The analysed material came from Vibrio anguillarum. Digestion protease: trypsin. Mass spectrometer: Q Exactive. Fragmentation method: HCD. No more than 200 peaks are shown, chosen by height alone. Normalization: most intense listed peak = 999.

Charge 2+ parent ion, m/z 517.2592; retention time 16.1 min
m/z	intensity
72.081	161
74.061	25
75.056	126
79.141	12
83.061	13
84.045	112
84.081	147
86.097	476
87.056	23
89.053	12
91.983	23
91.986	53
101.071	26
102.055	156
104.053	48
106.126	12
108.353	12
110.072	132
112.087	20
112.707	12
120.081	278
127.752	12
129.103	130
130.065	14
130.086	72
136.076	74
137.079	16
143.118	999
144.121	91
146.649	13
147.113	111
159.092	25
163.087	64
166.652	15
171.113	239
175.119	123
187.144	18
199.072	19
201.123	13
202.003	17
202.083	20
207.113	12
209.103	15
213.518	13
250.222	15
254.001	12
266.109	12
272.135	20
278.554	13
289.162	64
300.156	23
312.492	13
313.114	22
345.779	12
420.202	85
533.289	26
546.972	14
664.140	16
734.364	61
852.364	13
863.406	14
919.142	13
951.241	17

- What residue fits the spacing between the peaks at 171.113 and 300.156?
  Observed 129.043, residue mass 129.043, matched to glutamate (E).

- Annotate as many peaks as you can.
  175.119 y1, 289.162 y2, 420.202 y3, 533.289 y4, 734.364 y6, 863.406 y7, 171.113 b2, 300.156 b3, 272.135 y2-17, 143.118 a2, 202.083 int(SN), 84.045 Imm-E-18, 86.097 Imm-L/I, 87.056 Imm-N, 102.055 Imm-E, 104.053 Imm-M, 112.087 Imm-R-17, 144.121 a2 iso1

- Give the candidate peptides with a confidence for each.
  - GIESNIMNR: high

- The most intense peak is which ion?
  The ion a2 gives the peak at m/z 143.118; it corresponds to the first 2 residues (GI), charge 1+, minus CO.

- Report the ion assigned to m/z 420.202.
  That's y3 at m/z 420.202, in other words the last 3 residues (MNR), charge 1+.

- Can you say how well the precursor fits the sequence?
  The error is +1.6 ppm, given a calculated m/z of 517.2584.